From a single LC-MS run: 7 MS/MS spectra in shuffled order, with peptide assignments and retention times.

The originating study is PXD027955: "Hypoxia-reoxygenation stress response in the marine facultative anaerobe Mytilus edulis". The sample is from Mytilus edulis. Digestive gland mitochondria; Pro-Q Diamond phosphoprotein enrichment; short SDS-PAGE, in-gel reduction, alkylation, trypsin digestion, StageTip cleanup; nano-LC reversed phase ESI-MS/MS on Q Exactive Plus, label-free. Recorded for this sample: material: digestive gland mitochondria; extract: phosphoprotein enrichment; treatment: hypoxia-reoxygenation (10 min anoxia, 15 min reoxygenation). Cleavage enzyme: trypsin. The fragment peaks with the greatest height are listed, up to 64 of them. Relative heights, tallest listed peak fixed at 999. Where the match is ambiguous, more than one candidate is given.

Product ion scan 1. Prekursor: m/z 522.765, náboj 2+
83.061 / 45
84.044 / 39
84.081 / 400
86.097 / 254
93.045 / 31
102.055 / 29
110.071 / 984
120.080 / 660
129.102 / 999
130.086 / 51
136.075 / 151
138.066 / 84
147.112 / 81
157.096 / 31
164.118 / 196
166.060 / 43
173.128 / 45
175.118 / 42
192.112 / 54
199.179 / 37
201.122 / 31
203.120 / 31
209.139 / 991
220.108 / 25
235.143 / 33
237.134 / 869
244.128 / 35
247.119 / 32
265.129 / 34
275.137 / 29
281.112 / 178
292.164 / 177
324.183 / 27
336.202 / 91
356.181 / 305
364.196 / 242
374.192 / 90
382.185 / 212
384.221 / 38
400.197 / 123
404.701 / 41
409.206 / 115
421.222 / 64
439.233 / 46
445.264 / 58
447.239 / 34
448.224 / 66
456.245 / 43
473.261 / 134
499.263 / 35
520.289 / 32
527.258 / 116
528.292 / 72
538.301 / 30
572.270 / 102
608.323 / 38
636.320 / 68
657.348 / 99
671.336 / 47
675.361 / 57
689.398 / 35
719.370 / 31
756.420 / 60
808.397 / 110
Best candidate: HVHVYKFD (prob. 99%)
Peak labels: K-NH3 immonium = 84.081 | H immonium = 110.071 | F immonium = 120.080 | Y immonium = 136.075 | a2 = 209.139 | b2 = 237.134 | y2 = 281.112 | int(YK) = 292.164 | int(VHV) = 336.202 | b3-H2O = 356.181 | b3 = 374.192 | int(HVY) = 400.197 | y6++ = 404.701 | y3 = 409.206 | int(YKF) = 439.233 | a4 = 445.264 | b7-H2O++ = 447.239 | b7++ = 456.245 | b4 = 473.261 | int(VHVY) = 499.263 | int(HVYK) = 528.292 | int(VYKF) = 538.301 | y4 = 572.270 | b5 = 636.320 | y5 = 671.336 | y6 = 808.397
tR = 30.2 min

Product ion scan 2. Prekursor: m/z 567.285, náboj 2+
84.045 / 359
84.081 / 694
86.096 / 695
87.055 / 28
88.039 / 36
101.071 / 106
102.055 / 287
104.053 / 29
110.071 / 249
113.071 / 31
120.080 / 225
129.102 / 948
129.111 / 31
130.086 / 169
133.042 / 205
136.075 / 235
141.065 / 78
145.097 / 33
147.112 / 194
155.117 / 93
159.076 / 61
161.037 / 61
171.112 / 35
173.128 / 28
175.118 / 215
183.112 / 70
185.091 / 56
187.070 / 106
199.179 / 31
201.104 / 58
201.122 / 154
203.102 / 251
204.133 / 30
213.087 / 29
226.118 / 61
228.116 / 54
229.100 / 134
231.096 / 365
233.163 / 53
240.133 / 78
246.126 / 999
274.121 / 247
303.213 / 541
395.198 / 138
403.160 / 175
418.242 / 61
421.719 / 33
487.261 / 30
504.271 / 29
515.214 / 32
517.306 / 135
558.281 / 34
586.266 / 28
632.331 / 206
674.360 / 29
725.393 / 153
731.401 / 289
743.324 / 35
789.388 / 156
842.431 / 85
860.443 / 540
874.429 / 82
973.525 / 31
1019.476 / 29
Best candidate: C[+57.0215]LEVDVDKR (prob. 99%)
Peak labels: E-H2O immonium = 84.045 | K-NH3 immonium = 84.081 | L/I immonium = 86.096 | D immonium = 88.039 | E immonium = 102.055 | R immonium = 129.111 | a1 = 133.042 | y1 = 175.118 | a2 = 246.126 | b2 = 274.121 | y2 = 303.213 | b3 = 403.160 | y3 = 418.242 | y7-H2O++ = 421.719 | y8++ = 487.261 | y4 = 517.306 | precursor-H2O++ = 558.281 | y5 = 632.331 | y6 = 731.401 | y7-H2O = 842.431 | y7 = 860.443 | y8 = 973.525
tR = 40.0 min

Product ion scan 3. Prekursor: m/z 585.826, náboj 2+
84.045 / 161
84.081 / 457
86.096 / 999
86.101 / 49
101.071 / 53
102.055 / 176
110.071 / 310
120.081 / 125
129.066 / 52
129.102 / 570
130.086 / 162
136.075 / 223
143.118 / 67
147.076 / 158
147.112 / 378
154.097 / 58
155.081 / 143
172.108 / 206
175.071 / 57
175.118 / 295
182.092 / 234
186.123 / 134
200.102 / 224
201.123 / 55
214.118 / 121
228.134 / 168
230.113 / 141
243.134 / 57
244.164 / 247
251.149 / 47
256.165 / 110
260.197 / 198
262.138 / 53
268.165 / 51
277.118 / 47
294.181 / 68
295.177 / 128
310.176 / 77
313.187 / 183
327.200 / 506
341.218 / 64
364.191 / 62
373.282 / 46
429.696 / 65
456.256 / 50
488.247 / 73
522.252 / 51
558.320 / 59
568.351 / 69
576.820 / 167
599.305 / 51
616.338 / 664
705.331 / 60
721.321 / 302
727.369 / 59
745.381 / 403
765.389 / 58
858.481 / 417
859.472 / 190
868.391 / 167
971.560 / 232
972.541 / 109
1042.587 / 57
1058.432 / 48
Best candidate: QAIIEPSREK (prob. 99%)
Peak labels: E-H2O immonium = 84.045 | K-NH3 immonium = 84.081 | L/I immonium = 86.096 | a1 = 101.071 | E immonium = 102.055 | y1-H2O = 129.102 | y1-NH3 = 130.086 | y1 = 147.112 | a2 = 172.108 | b2-H2O = 182.092 | b2 = 200.102 | int(IE) = 243.134 | b3-H2O = 295.177 | b3 = 313.187 | y6-H2O++ = 364.191 | precursor-H2O++ = 576.820 | y5-NH3 = 599.305 | y5 = 616.338 | y6-H2O = 727.369 | y6 = 745.381 | y8 = 971.560 | y9 = 1042.587
tR = 22.2 min

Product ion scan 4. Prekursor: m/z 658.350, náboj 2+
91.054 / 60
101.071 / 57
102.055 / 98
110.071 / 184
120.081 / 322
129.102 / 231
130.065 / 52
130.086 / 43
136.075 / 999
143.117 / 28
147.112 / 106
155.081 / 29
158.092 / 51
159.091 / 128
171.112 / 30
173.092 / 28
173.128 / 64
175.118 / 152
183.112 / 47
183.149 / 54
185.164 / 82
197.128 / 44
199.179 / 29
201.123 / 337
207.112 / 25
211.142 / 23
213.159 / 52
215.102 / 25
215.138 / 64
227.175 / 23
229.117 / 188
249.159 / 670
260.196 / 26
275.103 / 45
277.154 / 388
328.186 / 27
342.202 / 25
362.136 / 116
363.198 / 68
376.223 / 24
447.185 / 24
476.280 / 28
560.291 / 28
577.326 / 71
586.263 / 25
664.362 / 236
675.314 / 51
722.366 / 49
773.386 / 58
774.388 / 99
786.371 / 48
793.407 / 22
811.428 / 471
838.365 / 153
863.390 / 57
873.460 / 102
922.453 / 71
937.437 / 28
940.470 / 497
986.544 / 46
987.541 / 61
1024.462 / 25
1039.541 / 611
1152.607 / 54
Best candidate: YLVEFSTITSR (prob. 99%)
Peak labels: E immonium = 102.055 | F immonium = 120.081 | Y immonium = 136.075 | y1-NH3 = 158.092 | y1 = 175.118 | int(LV-CO) = 185.164 | int(TI-H2O) = 197.128 | int(VE-CO) = 201.123 | int(LV) = 213.159 | int(TI) = 215.138 | int(VE) = 229.117 | a2 = 249.159 | b2 = 277.154 | int(LVE) = 342.202 | y3 = 363.198 | b3 = 376.223 | y4 = 476.280 | y5 = 577.326 | y6 = 664.362 | y7-H2O = 793.407 | y7 = 811.428 | y8-H2O = 922.453 | y8 = 940.470 | y9 = 1039.541 | y10 = 1152.607
tR = 95.4 min

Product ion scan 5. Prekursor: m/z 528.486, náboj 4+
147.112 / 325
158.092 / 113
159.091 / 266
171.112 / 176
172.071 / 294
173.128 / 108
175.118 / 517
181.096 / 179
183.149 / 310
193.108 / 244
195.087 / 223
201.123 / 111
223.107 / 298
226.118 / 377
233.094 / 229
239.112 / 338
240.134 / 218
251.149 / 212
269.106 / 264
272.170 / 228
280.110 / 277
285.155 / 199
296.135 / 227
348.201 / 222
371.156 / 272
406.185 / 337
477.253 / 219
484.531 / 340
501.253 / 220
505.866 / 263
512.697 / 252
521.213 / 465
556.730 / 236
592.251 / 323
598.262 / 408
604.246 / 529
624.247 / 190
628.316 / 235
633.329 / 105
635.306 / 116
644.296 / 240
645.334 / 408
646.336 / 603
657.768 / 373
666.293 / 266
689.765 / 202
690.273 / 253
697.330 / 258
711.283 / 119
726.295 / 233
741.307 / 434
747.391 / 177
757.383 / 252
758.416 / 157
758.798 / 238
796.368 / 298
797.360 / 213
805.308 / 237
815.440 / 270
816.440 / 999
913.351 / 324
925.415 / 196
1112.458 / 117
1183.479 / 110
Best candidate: NGLTPLHMAAQGDHM[+15.9949]DC[+57.0215]AR (prob. 98%)
Peak labels: y1-NH3 = 158.092 | b2 = 172.071 | y1 = 175.118 | y6+++ = 269.106 | b3 = 285.155 | int(PLH) = 348.201 | y3 = 406.185 | y13+++ = 505.866 | y4 = 521.213 | y11-CH4SO++ = 592.251 | y5-CH4SO = 604.246 | y11++ = 624.247 | y12-CH4SO++ = 657.768 | y18+++ = 666.293 | y12++ = 689.765 | y12++ M+1 = 690.273 | y6-CH4SO = 741.307 | y6 = 805.308 | y8-CH4SO = 913.351 | y11-CH4SO = 1183.479
tR = 49.2 min

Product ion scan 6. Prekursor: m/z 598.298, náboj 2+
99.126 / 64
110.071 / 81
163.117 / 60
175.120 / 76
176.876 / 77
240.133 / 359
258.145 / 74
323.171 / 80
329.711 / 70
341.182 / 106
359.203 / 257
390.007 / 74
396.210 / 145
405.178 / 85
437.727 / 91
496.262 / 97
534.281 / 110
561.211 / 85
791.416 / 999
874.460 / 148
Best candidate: EKM[+15.9949]PPTHPSR (prob. 99%)
Peak labels: H immonium = 110.071 | y1 = 175.120 | b2-H2O = 240.133 | b2 = 258.145 | b3-CH4SO = 341.182 | y3 = 359.203 | y7++ = 396.210 | b3 = 405.178 | y4 = 496.262 | y7 = 791.416
tR = 7.7 min

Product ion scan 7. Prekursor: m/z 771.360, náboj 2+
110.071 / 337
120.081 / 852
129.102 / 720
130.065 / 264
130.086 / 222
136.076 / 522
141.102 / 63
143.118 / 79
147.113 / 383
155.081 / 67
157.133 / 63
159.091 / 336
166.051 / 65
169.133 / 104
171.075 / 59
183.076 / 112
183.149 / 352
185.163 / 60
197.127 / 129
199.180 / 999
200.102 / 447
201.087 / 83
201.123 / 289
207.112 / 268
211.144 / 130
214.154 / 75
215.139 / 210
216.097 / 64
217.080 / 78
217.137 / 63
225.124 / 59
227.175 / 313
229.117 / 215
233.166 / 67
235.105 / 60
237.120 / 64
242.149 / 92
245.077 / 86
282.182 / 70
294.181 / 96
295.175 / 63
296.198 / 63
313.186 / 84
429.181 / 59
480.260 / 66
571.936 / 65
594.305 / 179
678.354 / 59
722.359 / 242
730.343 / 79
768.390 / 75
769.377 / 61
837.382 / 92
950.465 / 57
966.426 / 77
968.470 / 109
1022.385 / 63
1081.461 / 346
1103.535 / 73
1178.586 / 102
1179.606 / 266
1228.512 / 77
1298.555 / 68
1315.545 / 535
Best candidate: ILSFDEDQNWFK (prob. 90%)
Peak labels: F immonium = 120.081 | y1-H2O = 129.102 | y1-NH3 = 130.086 | y1 = 147.113 | W immonium = 159.091 | a2 = 199.180 | int(LS) = 201.123 | int(SF-CO) = 207.112 | int(DE-CO) = 217.080 | b2 = 227.175 | int(SF) = 235.105 | int(DE) = 245.077 | y2 = 294.181 | b3-H2O = 296.198 | y3 = 480.260 | y4 = 594.305 | y5 = 722.359 | y6 = 837.382 | y7 = 966.426 | y8 = 1081.461 | y9 = 1228.512 | y10-NH3 = 1298.555 | y10 = 1315.545
tR = 123.3 min